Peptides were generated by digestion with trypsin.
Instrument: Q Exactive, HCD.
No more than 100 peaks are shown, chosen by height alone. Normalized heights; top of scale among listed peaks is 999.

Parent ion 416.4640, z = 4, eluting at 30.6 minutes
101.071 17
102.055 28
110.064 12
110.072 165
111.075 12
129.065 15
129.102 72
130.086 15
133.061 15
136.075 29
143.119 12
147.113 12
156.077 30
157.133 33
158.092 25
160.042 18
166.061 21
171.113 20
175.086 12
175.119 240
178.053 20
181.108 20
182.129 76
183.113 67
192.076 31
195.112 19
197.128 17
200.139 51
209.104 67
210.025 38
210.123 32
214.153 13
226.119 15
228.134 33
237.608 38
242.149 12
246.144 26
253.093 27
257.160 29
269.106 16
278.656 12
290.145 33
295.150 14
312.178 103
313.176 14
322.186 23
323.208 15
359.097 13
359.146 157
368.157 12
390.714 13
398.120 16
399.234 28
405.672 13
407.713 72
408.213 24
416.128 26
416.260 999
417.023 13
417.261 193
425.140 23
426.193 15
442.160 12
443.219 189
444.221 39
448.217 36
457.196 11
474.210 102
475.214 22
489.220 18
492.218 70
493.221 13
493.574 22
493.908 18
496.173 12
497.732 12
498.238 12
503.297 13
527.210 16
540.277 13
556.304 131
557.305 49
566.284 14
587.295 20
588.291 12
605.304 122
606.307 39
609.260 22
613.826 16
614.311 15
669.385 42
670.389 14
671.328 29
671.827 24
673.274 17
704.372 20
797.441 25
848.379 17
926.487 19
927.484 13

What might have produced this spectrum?
LAHN[+0.9840]GDKEQILMHR
Estimated confidence: fairly high
Other candidates: none found

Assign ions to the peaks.
101.071: imm Q, 102.055: imm E, 110.072: imm H, 111.075: imm H 13C, 157.133: a2, 158.092: y1-NH3, 175.119: y1, 181.108: int(AH-CO), 209.104: int(AH), 214.153: int(QI-CO), 242.149: int(QI), 253.093: int(HN[+0.9840]), 269.106: int(MH), 278.656: y4^2, 295.150: y2-NH3, 312.178: y2, 322.186: b3, 390.714: y6-NH3^2, 399.234: y6^2, 425.140: int(HN[+0.9840]GD), 426.193: y3-NH3, 443.219: y3, 444.221: y3 13C, 489.220: b9-NH3^2, 493.574: y12^3, 493.908: y12^3 13C, 497.732: b9^2, 498.238: b9^2 13C, 556.304: y4, 557.305: y4 13C, 605.304: y10-NH3^2, 609.260: b6, 613.826: y10^2, 669.385: y5, 670.389: y5 13C, 671.328: y11^2, 671.827: y11^2 13C, 797.441: y6, 848.379: b8-H2O, 926.487: y7, 927.484: y7 13C